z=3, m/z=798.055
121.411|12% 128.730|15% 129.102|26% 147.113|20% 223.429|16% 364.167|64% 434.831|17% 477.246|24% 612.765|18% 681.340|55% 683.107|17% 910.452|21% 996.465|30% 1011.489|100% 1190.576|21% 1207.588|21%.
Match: FDKYEEAIGNTLTTQGFIGC(cam)K, 90%
Mods: carbamidomethylation on C20
Intensity explained: 71%
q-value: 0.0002
Protein match: Enoyl-[acyl-carrier-protein] reductase, mitochondrial (LOC113500303, A0A7E5W9G5)
Residues: 340-360
Observed mass: 2391.143 Da
Peak labels: 1011.49 is y9; 364.17 is y3; 681.34 is y6; 996.47 is b8; 129.10 is y1-H2O; 477.25 is y4; 910.45 is y8; 147.11 is y1

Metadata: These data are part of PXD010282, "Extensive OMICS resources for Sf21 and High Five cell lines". The study's record names Spodoptera frugiperda and Trichoplusia ni. Sample details: strain: High Five; material: cells; extract: tryptic peptides, high pH reversed-phase prefractionated; method: MaxQuant Andromeda peak list, HCD FTMS. The sample was digested using trypsin. Fragments with a clear isotope pattern were recalculated as singly charged ions.